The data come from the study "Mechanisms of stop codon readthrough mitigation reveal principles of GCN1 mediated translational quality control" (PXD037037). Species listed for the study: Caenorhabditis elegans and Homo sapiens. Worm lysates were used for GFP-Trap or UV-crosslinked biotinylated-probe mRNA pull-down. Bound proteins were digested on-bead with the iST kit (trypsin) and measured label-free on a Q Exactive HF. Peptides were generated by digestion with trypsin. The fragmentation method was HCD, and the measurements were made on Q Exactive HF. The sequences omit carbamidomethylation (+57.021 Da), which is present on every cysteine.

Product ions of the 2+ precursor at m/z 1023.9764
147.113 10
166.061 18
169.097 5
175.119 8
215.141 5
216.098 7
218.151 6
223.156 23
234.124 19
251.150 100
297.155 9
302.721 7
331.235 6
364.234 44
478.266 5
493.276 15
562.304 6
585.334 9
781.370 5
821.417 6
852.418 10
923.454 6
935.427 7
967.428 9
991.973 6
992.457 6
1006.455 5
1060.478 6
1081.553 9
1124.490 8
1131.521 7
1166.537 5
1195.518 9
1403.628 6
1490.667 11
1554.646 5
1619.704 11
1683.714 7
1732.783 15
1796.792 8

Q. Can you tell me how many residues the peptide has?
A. Peptide length = 19 residues.

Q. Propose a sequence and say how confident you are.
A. LHIESSNAANENSSDM[Oxidation]LAK (prob. 0.99)

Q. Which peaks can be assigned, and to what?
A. 147.113 y1, 218.151 y2, 223.156 a2, 251.150 b2, 331.235 y3, 364.234 b3, 478.266 y4, 493.276 b4, 562.304 b5-H2O, 781.370 b7, 852.418 b8, 923.454 b9, 935.427 y18-CH4SO^2, 967.428 y18^2, 991.973 prec-CH4SO^2, 1124.490 y10, 1131.521 y11-CH4SO, 1166.537 b11, 1195.518 y11, 1403.628 y14-CH4SO, 1490.667 y15-CH4SO, 1554.646 y15, 1619.704 y16-CH4SO, 1683.714 y16, 1732.783 y17-CH4SO, 1796.792 y17

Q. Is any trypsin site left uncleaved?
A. The peptide contains none.

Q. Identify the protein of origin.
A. Histone deacetylase 1 (hda-1, O17695, Caenorhabditis elegans), residues 347 to 365.

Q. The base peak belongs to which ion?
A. m/z 251.150 is due to b2, that is, the first 2 residues (LH), charge 1+.

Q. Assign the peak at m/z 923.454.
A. The ion observed at m/z 923.454 is b9. It represents the first 9 residues (LHIESSNAA), charge 1+.